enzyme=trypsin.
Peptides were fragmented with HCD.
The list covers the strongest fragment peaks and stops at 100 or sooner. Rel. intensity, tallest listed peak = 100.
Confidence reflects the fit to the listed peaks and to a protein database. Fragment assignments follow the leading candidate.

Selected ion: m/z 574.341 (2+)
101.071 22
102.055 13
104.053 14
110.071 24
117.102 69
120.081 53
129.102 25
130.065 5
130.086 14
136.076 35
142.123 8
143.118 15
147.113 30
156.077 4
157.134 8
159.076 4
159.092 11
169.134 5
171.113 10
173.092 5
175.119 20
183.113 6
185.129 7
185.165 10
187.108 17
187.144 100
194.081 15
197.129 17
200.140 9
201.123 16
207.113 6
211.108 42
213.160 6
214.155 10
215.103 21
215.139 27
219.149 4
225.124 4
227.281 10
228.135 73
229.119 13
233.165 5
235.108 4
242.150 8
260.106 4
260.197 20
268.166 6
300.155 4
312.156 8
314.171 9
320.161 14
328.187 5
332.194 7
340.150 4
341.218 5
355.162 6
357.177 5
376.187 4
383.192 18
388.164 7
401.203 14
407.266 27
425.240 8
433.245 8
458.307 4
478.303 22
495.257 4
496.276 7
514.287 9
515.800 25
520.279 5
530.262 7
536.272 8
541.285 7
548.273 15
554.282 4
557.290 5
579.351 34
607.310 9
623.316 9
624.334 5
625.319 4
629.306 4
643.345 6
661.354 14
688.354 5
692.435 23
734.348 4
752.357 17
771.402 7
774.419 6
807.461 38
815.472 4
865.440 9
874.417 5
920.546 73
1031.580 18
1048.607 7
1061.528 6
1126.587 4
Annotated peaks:
Q immonium 101.071
F immonium 120.081
y1-H2O 129.102
y1-NH3 130.086
y1 147.113
a2 200.140
b2-NH3 211.108
b2 228.135
y2 260.197
int. TAF 320.161
int. AFL 332.194
b3 341.218
int. QLD 357.177
int. DITA 401.203
y3 407.266
int. ITAF 433.245
y4 478.303
y9-H2O^2 515.800
y5 579.351
y6 692.435
y7 807.461
y8 920.546
y9-NH3 1031.580
y9 1048.607
Sequence: VQLDITAFLK - 99%
Mods: none; Formula: C54H90N12O15; Calculated mass: 1146.6649 Da; Cleavages seen: 9 of 9; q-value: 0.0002; Observed mass: 1146.667 Da; Specificity: one end was not made by the enzyme; Order taken from the database: none